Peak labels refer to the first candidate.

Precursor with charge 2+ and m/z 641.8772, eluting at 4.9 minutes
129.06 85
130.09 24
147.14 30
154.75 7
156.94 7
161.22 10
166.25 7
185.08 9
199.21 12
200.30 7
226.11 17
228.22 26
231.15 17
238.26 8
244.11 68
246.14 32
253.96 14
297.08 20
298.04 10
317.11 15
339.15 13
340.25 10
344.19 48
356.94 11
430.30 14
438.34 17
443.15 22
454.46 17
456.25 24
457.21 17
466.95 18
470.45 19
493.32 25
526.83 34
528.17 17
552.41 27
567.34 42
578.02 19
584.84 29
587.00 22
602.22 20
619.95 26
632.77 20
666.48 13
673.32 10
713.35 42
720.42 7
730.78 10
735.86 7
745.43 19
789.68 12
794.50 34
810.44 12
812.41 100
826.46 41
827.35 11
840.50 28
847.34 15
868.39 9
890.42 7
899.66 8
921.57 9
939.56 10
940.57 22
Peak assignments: 129.06 = y1-H2O; 147.14 = y1; 231.15 = b2; 344.19 = b3; 443.15 = y4; 470.45 = y8^2; 526.83 = y9^2; 552.41 = b5-H2O; 632.77 = precursor-H2O^2; 713.35 = y6; 826.46 = y7; 827.35 = y7 13C; 840.50 = b7; 939.56 = y8
Putative peptide: DDILINRPAKK
Assignment confidence: 0.99
Mods: none
Theoretical neutral mass: 1281.7405 Da
Precursor mass error: -0.5 ppm
Share of listed intensity explained: 32%
Bond coverage: 6 of 10
Precursor neutral mass: 1281.740 Da
Order not fixed by the main ion series: N6-R7, P8-K10

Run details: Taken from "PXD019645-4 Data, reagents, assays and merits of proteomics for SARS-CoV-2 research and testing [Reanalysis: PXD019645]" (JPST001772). Peptides were produced with trypsin as the protease. Spectra were acquired on Orbitrap Fusion Lumos. The fragment scans are low resolution (about ±0.5 m/z).